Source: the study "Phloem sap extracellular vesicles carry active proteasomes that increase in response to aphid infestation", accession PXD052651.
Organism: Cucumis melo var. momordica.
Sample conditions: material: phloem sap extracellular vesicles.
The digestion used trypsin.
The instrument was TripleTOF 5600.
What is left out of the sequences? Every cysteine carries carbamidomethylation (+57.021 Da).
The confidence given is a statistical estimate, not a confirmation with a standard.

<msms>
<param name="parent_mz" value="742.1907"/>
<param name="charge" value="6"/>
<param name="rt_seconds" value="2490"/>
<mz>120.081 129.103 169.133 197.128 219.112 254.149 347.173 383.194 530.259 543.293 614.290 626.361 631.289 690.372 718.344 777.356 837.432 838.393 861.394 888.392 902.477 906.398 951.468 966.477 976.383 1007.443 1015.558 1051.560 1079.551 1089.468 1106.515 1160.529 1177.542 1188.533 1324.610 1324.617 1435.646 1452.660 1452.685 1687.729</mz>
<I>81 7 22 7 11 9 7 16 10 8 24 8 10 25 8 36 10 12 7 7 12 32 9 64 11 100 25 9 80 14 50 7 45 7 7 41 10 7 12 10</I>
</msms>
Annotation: y5 614.290, y6 777.356, y7 906.398, y8 1007.443, y9 1106.515, y10 1177.542, y11 1324.617, y12 1452.685, b5 543.293, b6 690.372, b7 837.432, b8 966.477, b9 1079.551, y1-H2O 129.103, y7-H2O 888.392, y9-NH3 1089.468, y10-NH3 1160.529, y12-NH3 1435.646, b8-CH4SO 902.477, b9-CH4SO 1015.558, a9 1051.560, int PV-CO 169.133, int PV 197.128, int FA 219.112, int PVG 254.149, int QFA 347.173, int PVGE 383.194, int PVGEF 530.259, imm. F 120.081
Candidate: KPIGM[+15.9949]FFELPVGEFTVNNKGCEDTGLVQFAVTEYSNHEK
Probability: 0.90
Chemical formula: C199H299N49O63S2; Calculated monoisotopic mass: 4447.1141 Da; Share of listed intensity explained: 89%; Backbone bonds with an ion: 13 of 38; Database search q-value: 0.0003; From protein: Dimeric phloem specific lectin PP2 (E5676_scaffold302G00020, A0A5D3CK31); Order not fixed by the main ion series: K1-M5, P10-V27, S35-K39